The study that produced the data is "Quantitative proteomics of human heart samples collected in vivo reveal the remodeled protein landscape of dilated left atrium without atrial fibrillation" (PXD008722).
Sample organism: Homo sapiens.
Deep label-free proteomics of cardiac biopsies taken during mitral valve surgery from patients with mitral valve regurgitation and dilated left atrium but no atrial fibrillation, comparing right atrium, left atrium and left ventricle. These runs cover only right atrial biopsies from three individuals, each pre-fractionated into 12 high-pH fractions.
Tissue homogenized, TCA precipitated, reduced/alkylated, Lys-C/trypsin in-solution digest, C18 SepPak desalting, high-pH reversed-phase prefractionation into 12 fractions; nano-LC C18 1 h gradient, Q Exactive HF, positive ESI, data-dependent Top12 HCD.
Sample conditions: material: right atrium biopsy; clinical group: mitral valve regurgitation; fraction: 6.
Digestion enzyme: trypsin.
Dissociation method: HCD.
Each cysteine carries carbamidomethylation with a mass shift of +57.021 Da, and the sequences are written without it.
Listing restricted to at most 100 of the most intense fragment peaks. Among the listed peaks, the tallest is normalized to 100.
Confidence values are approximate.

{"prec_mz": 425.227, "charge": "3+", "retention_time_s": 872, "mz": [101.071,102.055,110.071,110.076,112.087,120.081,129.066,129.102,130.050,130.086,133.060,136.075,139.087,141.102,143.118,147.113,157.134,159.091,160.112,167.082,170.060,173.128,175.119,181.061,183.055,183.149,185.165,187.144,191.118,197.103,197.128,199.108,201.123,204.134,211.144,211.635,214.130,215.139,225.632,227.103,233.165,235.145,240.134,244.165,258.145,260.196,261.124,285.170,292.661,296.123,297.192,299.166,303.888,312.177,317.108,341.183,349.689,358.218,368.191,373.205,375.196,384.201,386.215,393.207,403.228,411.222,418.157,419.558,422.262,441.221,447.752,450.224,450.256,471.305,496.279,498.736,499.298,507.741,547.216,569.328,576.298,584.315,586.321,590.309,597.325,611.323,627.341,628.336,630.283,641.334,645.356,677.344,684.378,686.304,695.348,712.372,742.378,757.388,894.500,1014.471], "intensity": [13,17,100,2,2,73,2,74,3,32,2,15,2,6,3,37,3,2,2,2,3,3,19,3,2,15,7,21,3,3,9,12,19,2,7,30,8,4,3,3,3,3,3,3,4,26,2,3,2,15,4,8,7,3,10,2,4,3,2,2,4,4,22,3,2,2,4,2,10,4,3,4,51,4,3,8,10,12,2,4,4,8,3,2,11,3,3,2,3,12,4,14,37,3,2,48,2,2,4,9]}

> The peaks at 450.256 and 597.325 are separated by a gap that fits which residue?
The peaks are 147.069 apart, matching phenylalanine (F) with residue mass 147.068.

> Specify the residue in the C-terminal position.
Lysine (K).

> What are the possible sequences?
{"GRVHFTSNDLK": "99%"}

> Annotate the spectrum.
110.071 = Imm-H | 112.087 = Imm-R-NH3 | 120.081 = Imm-F | 129.102 = y1-H2O | 130.086 = y1-NH3 | 147.113 = y1 | 197.103 = b2-NH3 | 214.130 = b2 | 225.632 = b4(2+) | 260.196 = y2 | 299.166 = b5(2+) | 317.108 = internal SND | 349.689 = b6(2+) | 384.201 = b7-H2O(2+) | 393.207 = b7(2+) | 418.157 = internal TSND | 422.262 = a4 | 441.221 = b8-H2O(2+) | 450.224 = b8(2+) | 450.256 = b4 | 498.736 = b9-H2O(2+) | 507.741 = b9(2+) | 569.328 = a5 | 576.298 = y5 | 597.325 = b5 | 677.344 = y6 | 1014.471 = b9

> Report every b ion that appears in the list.
b2, b4, b5, b6, b7, b8 and b9.